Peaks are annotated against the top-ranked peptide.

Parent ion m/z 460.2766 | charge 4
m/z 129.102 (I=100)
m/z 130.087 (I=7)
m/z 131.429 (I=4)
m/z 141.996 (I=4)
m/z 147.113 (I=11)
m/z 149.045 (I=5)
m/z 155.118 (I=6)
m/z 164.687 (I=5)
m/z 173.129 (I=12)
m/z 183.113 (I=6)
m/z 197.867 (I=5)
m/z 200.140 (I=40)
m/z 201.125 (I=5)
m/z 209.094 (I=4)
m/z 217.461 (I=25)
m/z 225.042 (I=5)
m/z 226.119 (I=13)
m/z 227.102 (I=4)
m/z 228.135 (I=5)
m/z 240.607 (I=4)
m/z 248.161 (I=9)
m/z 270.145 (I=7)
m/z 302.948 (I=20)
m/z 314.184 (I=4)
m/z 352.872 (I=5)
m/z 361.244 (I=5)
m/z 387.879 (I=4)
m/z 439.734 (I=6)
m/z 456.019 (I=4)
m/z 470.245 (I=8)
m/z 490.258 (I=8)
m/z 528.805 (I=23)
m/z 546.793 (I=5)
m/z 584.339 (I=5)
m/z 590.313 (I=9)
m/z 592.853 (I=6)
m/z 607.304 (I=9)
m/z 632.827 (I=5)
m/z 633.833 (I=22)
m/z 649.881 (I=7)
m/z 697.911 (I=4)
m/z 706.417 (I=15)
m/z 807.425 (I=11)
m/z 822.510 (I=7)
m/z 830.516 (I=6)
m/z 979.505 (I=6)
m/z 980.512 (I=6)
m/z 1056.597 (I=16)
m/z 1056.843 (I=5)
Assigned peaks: 147.113 (y(1) +K), 248.161 (y(2) +T), 361.244 (y(3) +L), 830.516 (y(7)), 1056.597 (y(9) +PE), 528.805 (y(9)^2+), 352.872 (y(9)^3+), 592.853 (y(10)^2+ +K), 649.881 (y(11)^2+ +N), 706.417 (y(12)^2+ +L), 200.140 (b(2) +AK), 314.184 (b(3) +N), 129.102 (y(1)-18), 130.087 (y(1)-17), 584.339 (y(10)-17^2+), 697.911 (y(12)-17^2+), 183.113 (b(2)-17), 456.019 (precursor-17^4+)
Proposed peptide: AKNILNKPEVNQKLTK
Probability: 99%
Lower-ranked matches: none found
Elemental formula: C81H144N24O24
Calculated monoisotopic mass: 1837.0785 Da
Mass error: -0.7 ppm
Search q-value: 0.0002
Species: Homo sapiens
Residues the ladder does not order: A1-K2, P8-E9, V10-K13

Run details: This sample is of Homo sapiens origin. Proteins were subjected to digestion with trypsin. Instrument used: Q Exactive HF. Fragmentation used: HCD.